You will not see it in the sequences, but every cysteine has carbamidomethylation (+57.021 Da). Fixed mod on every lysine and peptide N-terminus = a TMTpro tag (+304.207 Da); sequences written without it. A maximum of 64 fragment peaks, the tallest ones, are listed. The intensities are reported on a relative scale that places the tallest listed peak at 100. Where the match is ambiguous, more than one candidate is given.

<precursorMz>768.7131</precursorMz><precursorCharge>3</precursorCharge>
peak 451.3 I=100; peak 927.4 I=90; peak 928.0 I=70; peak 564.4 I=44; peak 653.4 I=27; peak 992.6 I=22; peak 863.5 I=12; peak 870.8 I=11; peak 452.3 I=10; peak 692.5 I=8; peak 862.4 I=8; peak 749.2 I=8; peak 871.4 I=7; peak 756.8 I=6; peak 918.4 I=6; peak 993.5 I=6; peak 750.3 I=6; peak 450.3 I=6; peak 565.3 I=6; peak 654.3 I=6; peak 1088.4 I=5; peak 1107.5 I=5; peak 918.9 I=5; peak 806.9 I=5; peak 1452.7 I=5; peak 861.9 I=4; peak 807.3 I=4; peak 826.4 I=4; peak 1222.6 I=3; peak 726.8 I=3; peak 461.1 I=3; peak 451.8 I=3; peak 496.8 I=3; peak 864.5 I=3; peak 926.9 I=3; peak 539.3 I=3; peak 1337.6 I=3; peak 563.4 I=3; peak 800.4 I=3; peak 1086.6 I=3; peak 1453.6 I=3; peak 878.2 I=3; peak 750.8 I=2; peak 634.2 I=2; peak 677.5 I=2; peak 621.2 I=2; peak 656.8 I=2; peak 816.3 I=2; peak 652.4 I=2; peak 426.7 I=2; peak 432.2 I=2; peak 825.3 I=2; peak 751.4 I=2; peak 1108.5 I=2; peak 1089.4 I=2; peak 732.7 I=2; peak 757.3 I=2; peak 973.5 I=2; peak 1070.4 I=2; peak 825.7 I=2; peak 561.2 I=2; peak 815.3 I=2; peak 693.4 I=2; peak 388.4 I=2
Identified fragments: y1 at 451.3; y2 at 564.4; y3 at 692.5; y4^2 at 426.7; y8^2 at 656.8; y11^2 at 826.4; b2 at 539.3; b3 at 653.4; b5 at 863.5; b6 at 992.6; b7 at 1107.5; b8 at 1222.6; b9 at 1337.6; b10 at 1452.7; b10^2 at 726.8; b11^2 at 806.9; b12^2 at 870.8; b13^2 at 927.4; b12-18^2 at 861.9; b13-18^2 at 918.4; y2 isotope at 565.3; b3 isotope at 654.3; y3 isotope at 693.4; b5 isotope at 864.5; b6 isotope at 993.5; b7 isotope at 1108.5; b10 isotope at 1453.6
ID: SFNPLEDDDDCQIK
Estimated confidence: high
PTMs: only the fixed ones; Monoisotopic mass: 2303.1237 Da; Precursor mass error: -2.7 ppm; Intensity explained: 67%; Bond coverage: 11 of 13; Protein's organism: Homo sapiens; Precursor neutral mass: 2303.117 Da

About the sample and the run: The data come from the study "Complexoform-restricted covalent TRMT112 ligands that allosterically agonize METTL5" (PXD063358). The specimen is from Homo sapiens. Peptides were produced with trypsin as the protease. Fragmentation mode: CID. Low-resolution MS/MS; allow 0.5 m/z on fragment masses.